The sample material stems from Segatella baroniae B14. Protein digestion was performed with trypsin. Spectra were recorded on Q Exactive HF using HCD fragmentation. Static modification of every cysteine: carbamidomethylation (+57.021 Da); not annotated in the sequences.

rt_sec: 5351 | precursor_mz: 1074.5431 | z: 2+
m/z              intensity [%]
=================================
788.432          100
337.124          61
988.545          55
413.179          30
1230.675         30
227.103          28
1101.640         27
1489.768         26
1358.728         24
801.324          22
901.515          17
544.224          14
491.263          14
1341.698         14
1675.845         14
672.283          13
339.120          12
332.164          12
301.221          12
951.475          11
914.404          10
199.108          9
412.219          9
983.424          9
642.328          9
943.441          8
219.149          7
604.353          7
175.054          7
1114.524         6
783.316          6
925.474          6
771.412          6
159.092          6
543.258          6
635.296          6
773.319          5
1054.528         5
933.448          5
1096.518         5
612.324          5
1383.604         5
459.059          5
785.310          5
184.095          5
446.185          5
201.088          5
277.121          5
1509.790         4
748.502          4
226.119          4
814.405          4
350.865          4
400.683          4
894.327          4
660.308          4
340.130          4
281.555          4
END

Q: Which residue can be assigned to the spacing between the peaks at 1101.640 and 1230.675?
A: Gap 129.035: glutamate (E), residue mass 129.043.

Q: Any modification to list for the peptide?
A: No, none.

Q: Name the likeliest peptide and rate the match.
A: {"FVPEWMQEISLPSLNMVK": "99%"}

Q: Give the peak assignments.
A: [(491.263, "y4"), (604.353, "y5"), (788.432, "y7"), (901.515, "y8"), (988.545, "y9"), (1101.640, "y10"), (1230.675, "y11"), (1358.728, "y12"), (1489.768, "y13"), (1675.845, "y14"), (951.475, "y16 2+"), (771.412, "y7-NH3"), (1341.698, "y12-NH3"), (219.149, "a2"), (199.108, "internal PE-CO"), (227.103, "internal PE"), (412.219, "internal PSLN"), (413.179, "internal PEW"), (446.185, "internal WMQ"), (543.258, "internal PSLNM"), (544.224, "internal PEWM"), (642.328, "internal PSLNMV"), (672.283, "internal PEWMQ"), (801.324, "internal PEWMQE"), (159.092, "immonium W")]

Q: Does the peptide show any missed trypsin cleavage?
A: Zero.

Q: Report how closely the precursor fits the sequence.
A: Calculated m/z: 1074.5470; error: -3.7 ppm.

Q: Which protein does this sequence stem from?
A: YARHG domain-containing protein (PBR_0857, D8E0N2), residues 733 to 750.

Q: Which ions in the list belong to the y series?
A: y4, y5, y7, y8, y9, y10, y11, y12, y13, y14 and y16.